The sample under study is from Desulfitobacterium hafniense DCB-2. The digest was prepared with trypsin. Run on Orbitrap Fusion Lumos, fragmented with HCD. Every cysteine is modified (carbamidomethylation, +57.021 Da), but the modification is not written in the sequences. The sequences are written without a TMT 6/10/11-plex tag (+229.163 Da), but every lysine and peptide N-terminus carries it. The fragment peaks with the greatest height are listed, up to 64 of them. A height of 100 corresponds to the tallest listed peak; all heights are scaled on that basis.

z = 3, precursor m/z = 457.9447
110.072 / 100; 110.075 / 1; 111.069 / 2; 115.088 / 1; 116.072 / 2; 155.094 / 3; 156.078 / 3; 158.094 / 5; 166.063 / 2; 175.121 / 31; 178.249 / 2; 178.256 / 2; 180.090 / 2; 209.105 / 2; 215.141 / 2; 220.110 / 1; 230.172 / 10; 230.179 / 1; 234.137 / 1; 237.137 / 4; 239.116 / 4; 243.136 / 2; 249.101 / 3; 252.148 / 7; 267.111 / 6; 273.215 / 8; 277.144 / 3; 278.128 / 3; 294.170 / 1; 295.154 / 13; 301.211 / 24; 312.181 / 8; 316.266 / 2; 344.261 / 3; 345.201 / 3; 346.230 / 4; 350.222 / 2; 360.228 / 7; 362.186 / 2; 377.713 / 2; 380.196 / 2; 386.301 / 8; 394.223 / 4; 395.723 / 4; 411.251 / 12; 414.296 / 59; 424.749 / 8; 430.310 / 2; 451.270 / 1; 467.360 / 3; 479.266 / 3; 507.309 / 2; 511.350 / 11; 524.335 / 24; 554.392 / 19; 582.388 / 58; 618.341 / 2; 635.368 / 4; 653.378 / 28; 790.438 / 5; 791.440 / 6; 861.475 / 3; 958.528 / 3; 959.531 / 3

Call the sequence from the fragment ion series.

The uncharged mass of the precursor at m/z 457.9447 (3+) is 1370.812 Da.

y series, C-terminal end first, starting from the mass of water plus a proton (19.018):
y1 175.121: +156.103 = R
y2 312.181: +137.060 = H
y3 411.251: +99.070 = V
y4 524.335: +113.084 = L/I
y5 653.378: +129.043 = E
y6 790.438: +137.060 = H
y7 861.475: +71.037 = A
y8 958.528: +97.053 = P
Subtract the last y ion from the whole peptide (MH+): 413.29 = a mass that would fit A + L/I, after taking off the terminal +229.16

b fragments, read from the N-terminus, starting with one proton (1.007):
b1 301.211: +300.204 = A with the terminal +229.16
b2 414.296: +113.085 = L/I
b3 511.350: +97.054 = P
b4 582.388: +71.038 = A

The spectrum is assigned to ALPAHELVHR, calculated mass 1370.799 Da. These steps cannot tell L from I.

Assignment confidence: very strong, 99%
Annotation:
175.121,y1
312.181,y2
411.251,y3
524.335,y4
653.378,y5
790.438,y6
395.723,y6 2+
861.475,y7
958.528,y8
301.211,b1
414.296,b2
511.350,b3
582.388,b4
360.228,b5 2+
424.749,b6 2+
158.094,y1-NH3
294.170,y2-H2O
295.154,y2-NH3
394.223,y3-NH3
507.309,y4-NH3
635.368,y5-H2O
273.215,a1
386.301,a2
554.392,a4
209.105,internal-AH
215.141,internal-EL-CO
237.137,internal-VH
239.116,internal-HE-CO
243.136,internal-EL
249.101,internal-HE-H2O
267.111,internal-HE
350.222,internal-LVH
362.186,internal-HEL-H2O
380.196,internal-HEL
479.266,internal-HELV
110.072,imm H
230.172,intact tag
959.531,y8 isotope